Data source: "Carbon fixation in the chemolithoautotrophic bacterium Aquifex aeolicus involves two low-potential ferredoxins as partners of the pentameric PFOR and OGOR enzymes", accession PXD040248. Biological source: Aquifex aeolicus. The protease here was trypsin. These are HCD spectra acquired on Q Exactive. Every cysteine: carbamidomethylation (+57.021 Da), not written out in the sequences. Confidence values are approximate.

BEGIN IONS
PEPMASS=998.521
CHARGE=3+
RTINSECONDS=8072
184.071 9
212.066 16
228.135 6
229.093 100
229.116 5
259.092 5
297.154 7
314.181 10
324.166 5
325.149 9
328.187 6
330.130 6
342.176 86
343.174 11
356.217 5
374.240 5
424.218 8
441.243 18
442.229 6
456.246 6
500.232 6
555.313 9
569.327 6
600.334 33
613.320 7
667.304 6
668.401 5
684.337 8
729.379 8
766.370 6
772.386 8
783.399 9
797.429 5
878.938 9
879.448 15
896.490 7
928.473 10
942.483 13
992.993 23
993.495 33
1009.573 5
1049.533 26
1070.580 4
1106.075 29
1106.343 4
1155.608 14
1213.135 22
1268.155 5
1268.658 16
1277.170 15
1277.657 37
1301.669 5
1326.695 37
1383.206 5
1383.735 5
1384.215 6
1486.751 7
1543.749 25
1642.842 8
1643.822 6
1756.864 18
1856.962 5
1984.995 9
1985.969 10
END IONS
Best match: NNIVQDVLIEVNVGGEETKGGVEPENLK (prob. 99%)
Mods: none | Monoisotopic mass: 2992.5353 Da | Intensity explained: 83% | Bonds covered: 18 of 27 | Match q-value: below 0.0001 | Protein match: Pyridoxal phosphate homeostasis protein (aq_274, O66631) | Position in protein: 115-142 | Species: Aquifex aeolicus | Observed mass: 2992.541 Da
Matched peaks:
374.240	y3
600.334	y5
729.379	y6
942.483	y9
1070.580	y10
1486.751	y14
1543.749	y15
772.386	y15^2
1642.842	y16
1756.864	y17
878.938	y17^2
928.473	y18^2
1984.995	y19
992.993	y19^2
1049.533	y20^2
1106.075	y21^2
1155.608	y22^2
1213.135	y23^2
1277.170	y24^2
1326.695	y25^2
1383.206	y26^2
229.093	b2
342.176	b3
441.243	b4
684.337	b6
783.399	b7
896.490	b8
1009.573	b9
1268.155	y24-H2O^2
1268.658	y24-NH3^2
212.066	b2-NH3
324.166	b3-H2O
325.149	b3-NH3
424.218	b4-NH3
667.304	b6-NH3
766.370	b7-NH3
879.448	b8-NH3
1301.669	b25-H2O^2
314.181	a3
228.135	int. NI
259.092	int. EE
328.187	int. DVL
356.217	int. LIE
442.229	int. VQDV
456.246	int. IVQD
993.495	y19^2 M+1